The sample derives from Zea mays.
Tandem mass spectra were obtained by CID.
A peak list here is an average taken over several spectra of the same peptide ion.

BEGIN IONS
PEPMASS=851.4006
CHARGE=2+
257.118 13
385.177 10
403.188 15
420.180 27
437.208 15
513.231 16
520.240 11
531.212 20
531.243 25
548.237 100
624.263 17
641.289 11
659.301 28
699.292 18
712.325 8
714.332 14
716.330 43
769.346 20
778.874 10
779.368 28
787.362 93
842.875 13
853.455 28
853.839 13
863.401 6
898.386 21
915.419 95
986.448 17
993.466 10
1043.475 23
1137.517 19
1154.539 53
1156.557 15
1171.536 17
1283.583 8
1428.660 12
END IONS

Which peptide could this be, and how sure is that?
YQQQPAAQQQQQQQ
Assignment confidence: 99%
Could also be: nothing close

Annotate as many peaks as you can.
403.188: y(3)+; 531.243: y(4)+; 659.301: y(5)+; 986.448: y(8)+; 1154.539: y(10)+; 420.180: b(3)+; 548.237: b(4)+; 716.330: b(6)+; 787.362: b(7)+; 915.419: b(8)+; 1043.475: b(9)+; 1171.536: b(10)+; 257.118: y(2)-H2O+; 385.177: y(3)-H2O+; 513.231: y(4)-H2O+; 1137.517: y(10)-NH3+; 531.212: b(4)-NH3+; 769.346: b(7)-H2O+; 898.386: b(8)-NH3+; 520.240: a(4)+; 842.875: precursor-NH3++

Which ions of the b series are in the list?
b3, b4, b6, b7, b8, b9 and b10.

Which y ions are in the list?
y3, y4, y5, y8 and y10.